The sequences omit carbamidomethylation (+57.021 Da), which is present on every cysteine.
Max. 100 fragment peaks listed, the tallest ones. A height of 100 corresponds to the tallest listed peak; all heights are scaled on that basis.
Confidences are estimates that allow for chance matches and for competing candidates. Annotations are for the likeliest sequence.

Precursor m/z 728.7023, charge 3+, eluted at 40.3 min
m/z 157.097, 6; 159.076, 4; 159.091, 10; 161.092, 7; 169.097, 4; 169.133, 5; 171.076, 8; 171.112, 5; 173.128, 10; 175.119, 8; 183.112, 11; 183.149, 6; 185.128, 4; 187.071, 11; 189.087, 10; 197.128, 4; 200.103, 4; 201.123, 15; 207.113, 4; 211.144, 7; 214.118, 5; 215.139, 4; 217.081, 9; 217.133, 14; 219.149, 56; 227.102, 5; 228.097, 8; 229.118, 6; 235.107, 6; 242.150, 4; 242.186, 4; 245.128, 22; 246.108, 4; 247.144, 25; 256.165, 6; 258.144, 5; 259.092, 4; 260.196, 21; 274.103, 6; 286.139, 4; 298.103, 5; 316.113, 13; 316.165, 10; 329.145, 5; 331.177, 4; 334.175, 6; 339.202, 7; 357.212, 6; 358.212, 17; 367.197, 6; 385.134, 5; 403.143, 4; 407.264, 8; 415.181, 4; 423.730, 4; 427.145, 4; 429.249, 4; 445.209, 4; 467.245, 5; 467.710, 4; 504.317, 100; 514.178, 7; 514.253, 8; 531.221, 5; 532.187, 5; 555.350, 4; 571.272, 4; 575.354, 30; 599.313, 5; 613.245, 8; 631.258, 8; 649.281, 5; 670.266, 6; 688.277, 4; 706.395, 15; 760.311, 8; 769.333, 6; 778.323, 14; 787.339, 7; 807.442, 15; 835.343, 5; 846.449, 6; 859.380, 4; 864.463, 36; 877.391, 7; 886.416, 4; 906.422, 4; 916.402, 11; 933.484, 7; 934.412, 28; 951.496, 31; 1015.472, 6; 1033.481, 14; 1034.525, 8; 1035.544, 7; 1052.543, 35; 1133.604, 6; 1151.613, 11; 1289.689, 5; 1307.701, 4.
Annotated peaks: 157.097: internal-VG; 159.076: internal-GT; 161.092: internal-TS-28; 169.097: internal-AP; 171.076: internal-TS-18; 173.128: internal-VT-28; 183.112: internal-VT-18; 187.071: internal-EG; 189.087: internal-TS; 201.123: internal-VT; 207.113: internal-FS-28; 217.081: internal-SE; 217.133: internal-PF-28; 219.149: a2; 228.097: internal-TSG-18; 229.118: internal-EV; 235.107: internal-FS; 242.186: y2-18; 245.128: internal-PF; 246.108: internal-TSG; 247.144: b2; 256.165: internal-VGV; 259.092: internal-EE; 260.196: y2; 274.103: internal-SEG; 286.139: internal-EVG; 298.103: internal-EGE-18; 316.113: internal-EGE; 316.165: b3-18; 334.175: b3; 357.212: internal-GVVT; 358.212: internal-PFL; 403.143: internal-SEGE; 407.264: y3; 415.181: internal-GEEV; 423.730: y8-18(2+); 429.249: internal-APFL; 445.209: b4-18; 467.245: y9-18(2+); 504.317: y4; 575.354: y5; 649.281: b6; 706.395: y6; 760.311: b7-18; 778.323: b7; 807.442: y7; 846.449: y8-18; 859.380: b8-18; 864.463: y8; 877.391: b8; 906.422: a9; 916.402: b9-18; 933.484: y9-18; 934.412: b9; 951.496: y9; 1015.472: b10-18; 1033.481: b10; 1034.525: y10-18; 1052.543: y10; 1133.604: y11-18; 1151.613: y11; 1289.689: y13-18; 1307.701: y13
Shortlist:
1. VFSEGEEVGVVTSGTMAPFLK: confident
Formula: C98H154N22O32S
Theoretical neutral mass: 2183.0820 Da
Precursor mass error: +1.4 ppm
Bonds covered: 16 of 20
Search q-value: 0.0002
Protein: Aminomethyltransferase (gcvT, B5Y9D5)

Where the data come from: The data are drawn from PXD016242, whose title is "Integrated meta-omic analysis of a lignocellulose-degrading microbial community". The sample: organism: SEM1b microbial consortium (Ruminiclostridium thermocellum, Coprothermobacter proteolyticus, Methanothermobacter thermautotrophicus and others); material: cells from culture; medium: spruce cellulose medium; time: 18 h. The proteins were cleaved with trypsin. Fragmentation: HCD; instrument: Q Exactive.